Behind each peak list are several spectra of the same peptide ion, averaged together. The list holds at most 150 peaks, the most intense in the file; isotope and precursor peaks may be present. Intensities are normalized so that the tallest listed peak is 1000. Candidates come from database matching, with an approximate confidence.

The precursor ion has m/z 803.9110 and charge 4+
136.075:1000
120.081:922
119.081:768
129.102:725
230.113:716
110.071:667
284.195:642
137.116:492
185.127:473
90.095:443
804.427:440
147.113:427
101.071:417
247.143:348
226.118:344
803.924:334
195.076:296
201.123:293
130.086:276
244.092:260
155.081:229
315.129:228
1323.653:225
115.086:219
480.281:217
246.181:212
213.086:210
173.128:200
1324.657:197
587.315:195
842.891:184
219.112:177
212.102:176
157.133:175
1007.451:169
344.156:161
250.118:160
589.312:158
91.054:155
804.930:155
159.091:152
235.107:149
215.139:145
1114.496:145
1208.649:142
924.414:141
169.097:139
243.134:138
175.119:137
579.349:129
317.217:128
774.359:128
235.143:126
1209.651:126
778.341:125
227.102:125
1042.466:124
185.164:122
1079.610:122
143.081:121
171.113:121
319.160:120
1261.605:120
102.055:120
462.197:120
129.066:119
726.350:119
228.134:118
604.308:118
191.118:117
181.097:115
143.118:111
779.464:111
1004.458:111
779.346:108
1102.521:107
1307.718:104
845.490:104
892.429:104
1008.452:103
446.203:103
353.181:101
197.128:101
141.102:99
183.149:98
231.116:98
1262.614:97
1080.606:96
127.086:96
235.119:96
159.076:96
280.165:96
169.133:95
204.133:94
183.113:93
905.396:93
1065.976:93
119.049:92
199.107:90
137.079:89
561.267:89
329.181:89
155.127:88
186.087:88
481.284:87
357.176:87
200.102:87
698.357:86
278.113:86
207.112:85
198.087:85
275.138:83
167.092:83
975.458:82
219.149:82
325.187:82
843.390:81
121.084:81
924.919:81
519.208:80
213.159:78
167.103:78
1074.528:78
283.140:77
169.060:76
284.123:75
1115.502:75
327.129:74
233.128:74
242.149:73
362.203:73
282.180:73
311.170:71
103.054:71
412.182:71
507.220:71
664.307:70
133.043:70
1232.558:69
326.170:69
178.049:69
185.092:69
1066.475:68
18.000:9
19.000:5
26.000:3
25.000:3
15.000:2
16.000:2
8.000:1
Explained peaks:
mz,ion
147.113,y1 +K
246.181,y2 +V
317.217,y3 +A
480.281,y4 +Y
579.349,y5 +V
779.464,y7 +TV
1079.610,y10 +GDK
1208.649,y11 +E
1307.718,y12 +V
230.113,b2 +TQ
344.156,b3 +N
507.220,b4 +Y
892.429,b7 +QTR
1007.451,b8 +D
1232.558,b10 +PQ
129.102,y1-18
130.086,y1-17
212.102,b2-18
213.086,b2-17
327.129,b3-17
200.102,AAG internal
244.092,AGD internal
315.129,AAGD internal
325.187,PQV internal
357.176,AGDI internal
362.203,VVY internal
101.071,imm Q
102.055,imm E
120.081,imm F
136.075,imm Y
121.084,imm F+i
137.079,imm Y+i
231.116,b2+i
481.284,y4+i
1008.452,b8+i
1080.606,y10+i
1209.651,y11+i
Sequences that fit:
  TQNYQTRDPQVFAAGDIVEGDKTVVYAVK | 90%
Molecular formula: C142H222N38O47 | Monoisotopic mass: 3211.6150 Da | Share of listed intensity explained: 34% | Bonds covered: 15 of 28 | Source protein: NAD-dependent dihydropyrimidine dehydrogenase subunit PreT (preT, P76440) | Species: Escherichia coli

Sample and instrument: The sample was sourced from Escherichia coli. Method used for fragmentation: HCD.